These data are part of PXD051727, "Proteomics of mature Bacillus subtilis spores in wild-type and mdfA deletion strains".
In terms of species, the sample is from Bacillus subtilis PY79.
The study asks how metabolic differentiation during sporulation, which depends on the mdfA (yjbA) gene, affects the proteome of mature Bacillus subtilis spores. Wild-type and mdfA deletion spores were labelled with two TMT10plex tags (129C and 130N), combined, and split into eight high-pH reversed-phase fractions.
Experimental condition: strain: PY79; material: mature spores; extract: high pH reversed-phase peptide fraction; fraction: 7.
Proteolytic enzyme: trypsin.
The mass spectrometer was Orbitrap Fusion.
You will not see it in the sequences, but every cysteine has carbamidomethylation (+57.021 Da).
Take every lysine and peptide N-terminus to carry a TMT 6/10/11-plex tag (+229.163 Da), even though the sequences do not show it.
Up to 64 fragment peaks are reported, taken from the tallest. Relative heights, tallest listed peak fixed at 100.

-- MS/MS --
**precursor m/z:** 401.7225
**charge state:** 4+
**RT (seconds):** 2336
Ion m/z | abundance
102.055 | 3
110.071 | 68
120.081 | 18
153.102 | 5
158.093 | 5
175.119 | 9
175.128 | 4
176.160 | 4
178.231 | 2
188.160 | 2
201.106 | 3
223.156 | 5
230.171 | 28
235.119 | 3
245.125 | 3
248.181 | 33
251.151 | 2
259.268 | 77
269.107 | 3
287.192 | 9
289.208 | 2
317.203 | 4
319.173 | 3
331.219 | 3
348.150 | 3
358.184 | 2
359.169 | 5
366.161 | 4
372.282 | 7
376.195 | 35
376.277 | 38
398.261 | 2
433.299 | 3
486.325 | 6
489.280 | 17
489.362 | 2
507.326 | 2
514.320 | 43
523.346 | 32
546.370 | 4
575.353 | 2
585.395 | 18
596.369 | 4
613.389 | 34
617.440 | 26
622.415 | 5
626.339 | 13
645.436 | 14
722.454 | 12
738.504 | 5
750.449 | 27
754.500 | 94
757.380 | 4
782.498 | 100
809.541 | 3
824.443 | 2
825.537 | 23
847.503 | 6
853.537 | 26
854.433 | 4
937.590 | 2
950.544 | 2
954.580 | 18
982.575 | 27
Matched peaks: H immonium at 110.071, y1-NH3 at 158.093, y1 at 175.119, tag ion at 230.171, y2-NH3 at 245.125, b1 at 287.192, y3 at 319.173, y4-H2O at 358.184, y4-NH3 at 359.169, internal HPM at 366.161, a2 at 372.282, y4 at 376.195, a3 at 486.325, y5 at 489.280, b3 at 514.320, a4 at 585.395, b4 at 613.389, y6 at 626.339, a5 at 722.454, b5 at 750.449, y7 at 757.380, b6 at 847.503, y8 at 854.433
Possible sequences: {"GLNVHPMHIGGSR": "high, 99%"}
Modifications: only the fixed ones
Molecular formula: C66[13C]4H115N22[15N]O18S
Calculated mass: 1602.8616 Da
Precursor mass error: -0.4 ppm
Share of listed intensity explained: 37%
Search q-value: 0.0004
From protein: UPF0173 metal-dependent hydrolase YtkL (ytkL, Q795U4)
Location: 82-94
Order not fixed by the main ion series: L2-N3, G11-S12